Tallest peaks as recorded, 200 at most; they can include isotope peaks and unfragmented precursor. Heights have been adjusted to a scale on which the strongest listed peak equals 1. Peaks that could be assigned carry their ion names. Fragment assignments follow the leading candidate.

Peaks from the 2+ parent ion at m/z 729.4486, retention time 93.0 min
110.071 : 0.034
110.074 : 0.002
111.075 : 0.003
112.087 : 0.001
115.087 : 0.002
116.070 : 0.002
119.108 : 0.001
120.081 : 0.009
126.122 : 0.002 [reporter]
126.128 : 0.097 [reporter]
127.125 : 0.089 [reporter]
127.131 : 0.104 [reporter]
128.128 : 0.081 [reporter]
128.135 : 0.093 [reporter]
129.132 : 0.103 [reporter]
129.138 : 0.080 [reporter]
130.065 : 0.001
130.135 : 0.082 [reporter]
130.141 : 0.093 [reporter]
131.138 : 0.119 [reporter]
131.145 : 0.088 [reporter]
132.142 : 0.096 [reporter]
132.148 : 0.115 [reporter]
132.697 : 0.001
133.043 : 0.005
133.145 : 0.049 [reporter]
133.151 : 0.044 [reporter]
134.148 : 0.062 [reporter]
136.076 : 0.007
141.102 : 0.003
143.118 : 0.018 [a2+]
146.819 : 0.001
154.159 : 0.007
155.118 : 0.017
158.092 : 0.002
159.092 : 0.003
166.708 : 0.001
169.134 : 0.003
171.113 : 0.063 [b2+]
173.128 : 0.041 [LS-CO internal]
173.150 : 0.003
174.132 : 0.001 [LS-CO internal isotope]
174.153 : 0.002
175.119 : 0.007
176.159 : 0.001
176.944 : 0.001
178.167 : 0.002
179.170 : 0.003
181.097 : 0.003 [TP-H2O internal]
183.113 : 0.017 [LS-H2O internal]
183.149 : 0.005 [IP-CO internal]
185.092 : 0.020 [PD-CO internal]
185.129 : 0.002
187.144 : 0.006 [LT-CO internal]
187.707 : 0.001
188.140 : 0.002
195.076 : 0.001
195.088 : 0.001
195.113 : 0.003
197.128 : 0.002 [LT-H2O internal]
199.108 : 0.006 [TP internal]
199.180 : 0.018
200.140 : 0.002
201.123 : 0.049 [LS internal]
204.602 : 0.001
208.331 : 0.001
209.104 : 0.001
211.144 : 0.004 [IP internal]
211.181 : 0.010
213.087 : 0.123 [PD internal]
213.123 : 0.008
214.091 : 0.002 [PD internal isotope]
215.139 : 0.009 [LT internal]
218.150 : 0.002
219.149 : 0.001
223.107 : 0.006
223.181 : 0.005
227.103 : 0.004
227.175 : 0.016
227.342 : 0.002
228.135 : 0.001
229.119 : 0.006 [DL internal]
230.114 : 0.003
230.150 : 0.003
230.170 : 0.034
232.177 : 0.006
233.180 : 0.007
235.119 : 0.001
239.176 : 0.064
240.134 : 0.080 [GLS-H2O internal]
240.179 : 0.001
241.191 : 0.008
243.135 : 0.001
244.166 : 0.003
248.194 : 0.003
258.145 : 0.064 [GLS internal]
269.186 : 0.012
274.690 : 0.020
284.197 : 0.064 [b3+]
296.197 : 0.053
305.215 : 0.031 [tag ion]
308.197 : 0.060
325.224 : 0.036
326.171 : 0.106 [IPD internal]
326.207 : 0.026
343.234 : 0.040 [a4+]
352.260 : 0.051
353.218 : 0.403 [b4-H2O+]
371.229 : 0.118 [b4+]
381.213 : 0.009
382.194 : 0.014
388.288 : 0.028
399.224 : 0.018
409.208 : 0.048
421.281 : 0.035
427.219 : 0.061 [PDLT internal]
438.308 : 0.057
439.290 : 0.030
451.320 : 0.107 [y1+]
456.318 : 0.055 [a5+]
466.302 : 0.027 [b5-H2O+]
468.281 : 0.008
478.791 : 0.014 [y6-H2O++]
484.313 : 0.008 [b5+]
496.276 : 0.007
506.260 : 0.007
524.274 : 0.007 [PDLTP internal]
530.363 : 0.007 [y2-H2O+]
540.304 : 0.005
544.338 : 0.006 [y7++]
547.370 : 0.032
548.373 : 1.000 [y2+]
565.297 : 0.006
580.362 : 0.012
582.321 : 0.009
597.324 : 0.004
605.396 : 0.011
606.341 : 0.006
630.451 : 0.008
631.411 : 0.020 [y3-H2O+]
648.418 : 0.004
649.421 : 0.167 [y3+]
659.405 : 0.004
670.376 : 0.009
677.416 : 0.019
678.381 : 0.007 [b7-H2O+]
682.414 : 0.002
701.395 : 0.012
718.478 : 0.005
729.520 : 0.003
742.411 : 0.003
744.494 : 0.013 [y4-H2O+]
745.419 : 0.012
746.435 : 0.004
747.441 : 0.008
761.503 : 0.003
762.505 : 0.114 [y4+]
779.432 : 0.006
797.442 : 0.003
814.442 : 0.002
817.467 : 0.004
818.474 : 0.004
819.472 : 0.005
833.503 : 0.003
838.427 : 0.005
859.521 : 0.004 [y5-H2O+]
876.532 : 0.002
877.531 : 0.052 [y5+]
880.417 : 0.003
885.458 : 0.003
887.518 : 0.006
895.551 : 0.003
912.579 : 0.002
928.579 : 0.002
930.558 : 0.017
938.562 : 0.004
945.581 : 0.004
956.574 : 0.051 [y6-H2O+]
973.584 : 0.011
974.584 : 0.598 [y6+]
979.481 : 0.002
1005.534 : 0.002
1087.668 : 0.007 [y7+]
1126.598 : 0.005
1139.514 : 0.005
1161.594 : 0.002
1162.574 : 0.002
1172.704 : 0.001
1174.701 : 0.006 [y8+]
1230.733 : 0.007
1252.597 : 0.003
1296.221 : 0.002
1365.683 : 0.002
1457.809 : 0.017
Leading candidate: LGLSIPDLTPK(tmtpro)
Assignment confidence: high, 99%
Modifications: a TMTpro tag on K11 | Chemical formula: C61[13C]7H117N13[15N]2O19 | Calculated monoisotopic mass: 1456.8826 Da | Intensity explained: 81% | Backbone bonds with an ion: 9 of 10 | Protein: RGD1563224 protein (Tmem65, A1L1L9) | Residues: 205-215 | Protein's organism: Rattus norvegicus | Residues the ladder does not order: L1-G2

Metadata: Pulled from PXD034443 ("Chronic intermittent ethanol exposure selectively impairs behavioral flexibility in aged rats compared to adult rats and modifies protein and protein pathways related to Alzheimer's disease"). Sample: Rattus norvegicus. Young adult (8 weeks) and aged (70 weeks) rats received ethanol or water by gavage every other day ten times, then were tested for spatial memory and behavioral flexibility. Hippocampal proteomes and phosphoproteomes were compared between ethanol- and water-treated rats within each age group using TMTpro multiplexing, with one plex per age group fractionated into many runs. Conditions of this sample: material: hippocampus; time: young adult (8 weeks old at start); tmt mix: ethanol gavage and water gavage rats; fraction: 7. Protein digestion was performed with trypsin. MS/MS acquired on Q Exactive HF.